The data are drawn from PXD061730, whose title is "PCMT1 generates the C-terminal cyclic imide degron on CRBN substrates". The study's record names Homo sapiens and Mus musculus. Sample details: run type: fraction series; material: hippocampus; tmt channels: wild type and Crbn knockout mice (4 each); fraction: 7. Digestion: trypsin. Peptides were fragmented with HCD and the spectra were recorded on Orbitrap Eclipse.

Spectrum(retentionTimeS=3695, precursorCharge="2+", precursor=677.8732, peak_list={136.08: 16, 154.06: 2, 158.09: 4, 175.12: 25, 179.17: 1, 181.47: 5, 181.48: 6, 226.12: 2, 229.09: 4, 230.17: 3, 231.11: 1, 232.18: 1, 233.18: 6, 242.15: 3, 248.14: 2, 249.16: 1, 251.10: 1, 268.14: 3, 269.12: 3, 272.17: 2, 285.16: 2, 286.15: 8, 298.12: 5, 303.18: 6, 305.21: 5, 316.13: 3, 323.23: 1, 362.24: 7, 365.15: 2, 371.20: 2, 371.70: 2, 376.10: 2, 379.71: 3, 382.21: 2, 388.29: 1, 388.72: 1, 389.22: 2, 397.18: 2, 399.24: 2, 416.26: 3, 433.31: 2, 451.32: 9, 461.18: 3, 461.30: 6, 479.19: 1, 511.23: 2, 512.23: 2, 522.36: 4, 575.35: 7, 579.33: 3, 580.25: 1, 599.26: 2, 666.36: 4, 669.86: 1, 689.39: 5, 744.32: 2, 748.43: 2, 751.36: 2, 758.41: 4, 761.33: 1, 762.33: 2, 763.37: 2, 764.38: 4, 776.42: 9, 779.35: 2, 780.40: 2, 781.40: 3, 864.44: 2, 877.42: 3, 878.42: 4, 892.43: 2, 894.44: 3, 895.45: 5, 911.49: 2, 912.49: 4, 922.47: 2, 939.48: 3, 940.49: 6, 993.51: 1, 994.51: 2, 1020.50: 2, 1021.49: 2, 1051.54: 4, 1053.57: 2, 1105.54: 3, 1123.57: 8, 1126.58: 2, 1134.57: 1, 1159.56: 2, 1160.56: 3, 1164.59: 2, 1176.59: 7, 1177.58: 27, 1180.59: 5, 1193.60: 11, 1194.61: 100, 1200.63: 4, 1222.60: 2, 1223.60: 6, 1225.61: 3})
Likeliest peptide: (tmtpro)-GVNNSYIQR
Conf.: almost certain, 99%
Mods: a TMTpro tag on the N-terminus
Theoretical neutral mass: 1353.7326 Da
Precursor error: -0.5 ppm
Matched intensity: 31%
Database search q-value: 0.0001
Neutral mass: 1353.732 Da
Residues whose order the peaks leave open: none
Fragment annotation:
mz,ion
175.12,y1
303.18,y2
416.26,y3
579.33,y4
666.36,y5
780.40,y6
894.44,y7
993.51,y8
362.24,b1
461.30,b2
575.35,b3
689.39,b4
776.42,b5
939.48,b6
158.09,y1-NH3
286.15,y2-NH3
399.24,y3-NH3
763.37,y6-NH3
877.42,y7-NH3
758.41,b5-H2O
433.31,a2
748.43,a5
911.49,a6
298.12,int NNS-H2O
316.13,int NNS
365.15,int NSY
479.19,int NNSY
136.08,imm Y
305.21,tag ion